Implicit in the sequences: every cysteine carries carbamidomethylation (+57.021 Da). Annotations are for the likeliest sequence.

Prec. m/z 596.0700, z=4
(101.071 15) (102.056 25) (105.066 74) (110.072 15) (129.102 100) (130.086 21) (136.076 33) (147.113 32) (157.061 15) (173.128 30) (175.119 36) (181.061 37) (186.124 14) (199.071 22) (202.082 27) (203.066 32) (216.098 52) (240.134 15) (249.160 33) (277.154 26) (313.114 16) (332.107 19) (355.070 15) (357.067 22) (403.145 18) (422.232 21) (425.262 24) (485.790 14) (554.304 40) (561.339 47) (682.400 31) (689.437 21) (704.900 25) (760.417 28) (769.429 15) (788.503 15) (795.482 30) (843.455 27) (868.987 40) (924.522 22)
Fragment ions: {"Q immonium": 101.071, "E immonium": 102.056, "H immonium": 110.072, "y1": 175.119, "b2-NH3": 199.071, "b2": 216.098, "y3": 425.262, "y4": 554.304, "y5": 682.400, "y11 2+": 704.900, "y12-NH3 2+": 760.417, "y6": 795.482, "y14 2+": 868.987, "y7": 924.522}
Sequences that fit:
1. SQESNVSIQKENLELKEHIR	probable, 90%
Formula: C100H169N31O36
Calculated mass: 2380.2347 Da
Bond coverage: 9 of 19
Precursor neutral mass: 2380.251 Da

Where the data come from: Species sampled: Homo sapiens. Conditions of this sample: strain: ZR-75-1; material: cultured breast cancer cells; health: breast carcinoma cell line; method: label-free LC-MS/MS, Q Exactive. Proteins were digested with trypsin. Fragmentation used: HCD.